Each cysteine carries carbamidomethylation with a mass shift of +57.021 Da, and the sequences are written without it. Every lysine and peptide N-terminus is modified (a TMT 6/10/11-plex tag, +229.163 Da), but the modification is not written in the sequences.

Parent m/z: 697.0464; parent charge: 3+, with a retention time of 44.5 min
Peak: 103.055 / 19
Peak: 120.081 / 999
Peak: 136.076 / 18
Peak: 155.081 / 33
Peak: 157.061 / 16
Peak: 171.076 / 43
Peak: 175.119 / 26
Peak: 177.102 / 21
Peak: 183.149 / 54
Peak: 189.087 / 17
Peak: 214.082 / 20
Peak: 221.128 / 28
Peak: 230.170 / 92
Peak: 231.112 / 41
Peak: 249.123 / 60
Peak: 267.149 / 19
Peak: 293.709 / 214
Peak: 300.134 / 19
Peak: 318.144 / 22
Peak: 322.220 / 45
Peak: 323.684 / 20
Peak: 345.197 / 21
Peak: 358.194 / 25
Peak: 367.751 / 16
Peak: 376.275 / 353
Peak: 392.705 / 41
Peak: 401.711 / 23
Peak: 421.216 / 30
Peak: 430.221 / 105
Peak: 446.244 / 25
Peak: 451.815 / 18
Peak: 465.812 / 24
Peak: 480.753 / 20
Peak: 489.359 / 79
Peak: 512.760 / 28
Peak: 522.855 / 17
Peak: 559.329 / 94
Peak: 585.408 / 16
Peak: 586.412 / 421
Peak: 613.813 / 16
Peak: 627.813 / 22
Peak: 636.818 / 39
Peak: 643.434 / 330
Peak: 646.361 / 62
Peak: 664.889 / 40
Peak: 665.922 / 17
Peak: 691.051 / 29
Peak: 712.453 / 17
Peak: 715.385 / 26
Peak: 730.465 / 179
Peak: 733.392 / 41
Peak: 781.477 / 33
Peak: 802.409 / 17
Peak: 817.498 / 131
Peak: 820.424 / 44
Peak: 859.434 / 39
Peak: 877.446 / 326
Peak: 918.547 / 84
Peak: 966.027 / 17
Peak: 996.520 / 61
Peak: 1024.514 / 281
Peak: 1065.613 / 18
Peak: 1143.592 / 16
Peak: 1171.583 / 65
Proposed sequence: DTLSSSGFFTSSGPIK
Est. probability: 99%
Formula: C88[13C]8H151N19[15N]2O30
Precursor error: +1.4 ppm
Intensity explained: 84%
Cleavages seen: 15 of 15
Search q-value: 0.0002
Observed mass: 2088.117 Da
Identified fragments:
* 120.081 = immonium F
* 155.081 = int. GP
* 171.076 = int. TS-18
* 189.087 = int. TS
* 221.128 = int. FT-28
* 230.170 = whole tag
* 231.112 = int. FT-18
* 249.123 = int. FT
* 293.709 = y3^2+
* 322.220 = y4^2+
* 345.197 = b1
* 376.275 = y1
* 446.244 = b2
* 489.359 = y2
* 559.329 = b3
* 586.412 = y3
* 643.434 = y4
* 646.361 = b4
* 712.453 = y5-18
* 715.385 = b5-18
* 730.465 = y5
* 733.392 = b5
* 802.409 = b6-18
* 817.498 = y6
* 820.424 = b6
* 859.434 = b7-18
* 877.446 = b7
* 918.547 = y7
* 996.520 = a8
* 1024.514 = b8
* 1065.613 = y8
* 1143.592 = a9
* 1171.583 = b9

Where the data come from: Sampled organism(s): Oceanidesulfovibrio marinus. Conditions of this sample: run type: fraction series; strain: CS1; material: cells. Proteins were cut into peptides with trypsin. The instrument was Q Exactive Plus, and the fragmentation method was HCD.